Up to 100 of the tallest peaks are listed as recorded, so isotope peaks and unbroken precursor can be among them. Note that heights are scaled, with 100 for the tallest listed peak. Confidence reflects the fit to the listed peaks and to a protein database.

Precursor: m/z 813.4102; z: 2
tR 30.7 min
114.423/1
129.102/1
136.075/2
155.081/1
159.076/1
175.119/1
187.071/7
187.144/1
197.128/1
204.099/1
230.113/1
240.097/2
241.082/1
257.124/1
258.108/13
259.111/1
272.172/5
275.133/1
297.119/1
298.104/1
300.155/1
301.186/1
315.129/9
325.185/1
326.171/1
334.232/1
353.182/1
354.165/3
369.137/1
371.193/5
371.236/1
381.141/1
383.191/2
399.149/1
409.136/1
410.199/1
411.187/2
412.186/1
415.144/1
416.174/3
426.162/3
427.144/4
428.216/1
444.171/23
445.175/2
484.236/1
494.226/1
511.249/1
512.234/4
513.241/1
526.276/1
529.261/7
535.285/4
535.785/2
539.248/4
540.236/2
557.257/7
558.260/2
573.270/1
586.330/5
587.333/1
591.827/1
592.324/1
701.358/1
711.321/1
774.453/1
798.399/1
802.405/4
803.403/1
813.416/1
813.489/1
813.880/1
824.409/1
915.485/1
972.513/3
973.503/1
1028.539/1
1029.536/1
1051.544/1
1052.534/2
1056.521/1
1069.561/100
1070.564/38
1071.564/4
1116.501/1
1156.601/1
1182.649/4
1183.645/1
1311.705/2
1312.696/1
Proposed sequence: GEQEIPGLTDNTVPR
Probability correct: 99%
Mods: none
Elemental formula: C68H112N20O26
Calculated mass: 1624.8057 Da
Intensity explained: 87%
Interpreted peaks: 155.08 (internal PG), 159.08 (a2), 175.12 (y1), 187.07 (b2), 197.13 (internal VP), 230.11 (internal EQ-CO), 240.10 (internal EQ-H2O), 258.11 (internal EQ), 259.11 (internal EQ isotope), 272.17 (y2), 297.12 (b3-H2O), 298.10 (b3-NH3), 315.13 (b3), 353.18 (internal QEI-H2O), 371.19 (internal QEI), 371.24 (y3), 416.17 (a4), 426.16 (b4-H2O), 427.14 (b4-NH3), 444.17 (b4), 445.18 (b4 isotope), 484.24 (internal PGLTD), 526.28 (y10-H2O^2+), 529.26 (a5), 535.29 (y10^2+), 535.79 (y10^2+ isotope), 539.25 (b5-H2O), 557.26 (b5), 558.26 (b5 isotope), 586.33 (y5), 587.33 (y5 isotope), 591.83 (y11^2+), 592.32 (y11^2+ isotope), 701.36 (y6), 802.41 (y7), 803.40 (y7 isotope), 824.41 (b8), 915.49 (y8), 972.51 (y9), 1051.54 (y10-H2O), 1052.53 (y10-NH3), 1069.56 (y10), 1070.56 (y10 isotope), 1071.56 (y10 2nd isotope), 1182.65 (y11), 1183.65 (y11 isotope)

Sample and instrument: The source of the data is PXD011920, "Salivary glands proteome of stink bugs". Salivary glands of four mature females per species dissected, sonicated in extraction buffer, centrifuged; reduced, alkylated, 2D Clean-Up Kit, in-solution trypsin digestion; nanoLC-ESI Q Exactive Plus, positive mode. Conditions of this sample: material: salivary glands (mature females); extract: soluble protein, trypsin digest. Protease: trypsin. MS used: Q Exactive Plus.